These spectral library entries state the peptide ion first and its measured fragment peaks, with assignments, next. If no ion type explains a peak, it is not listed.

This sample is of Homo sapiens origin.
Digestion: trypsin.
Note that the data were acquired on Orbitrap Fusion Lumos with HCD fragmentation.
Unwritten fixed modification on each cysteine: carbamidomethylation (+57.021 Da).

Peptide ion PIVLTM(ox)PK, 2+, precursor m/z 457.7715
129.10=3 = y1-H2O
147.11=3 = y1
183.15=100 = a2
185.16=5 = internal IV-CO
211.14=37 = b2
213.16=6 = internal IV
226.16=7 = y2-H2O
231.08=3 = internal TM(ox)-H2O
244.17=35 = y2
249.09=3 = internal TM(ox)
296.20=5 = internal VLT-H2O
310.21=8 = b3
314.21=6 = internal VLT
327.20=8 = y3-CH4SO
344.16=3 = internal LTM(ox)-H2O
362.18=2 = internal LTM(ox)
391.20=8 = y3
428.25=8 = y4-CH4SO
461.24=4 = internal VLTM(ox)
492.25=12 = y4
541.34=14 = y5-CH4SO
605.33=16 = y5
640.41=48 = y6-CH4SO
704.40=31 = y6
753.49=12 = y7-CH4SO
817.49=7 = y7
Match confidence: 99%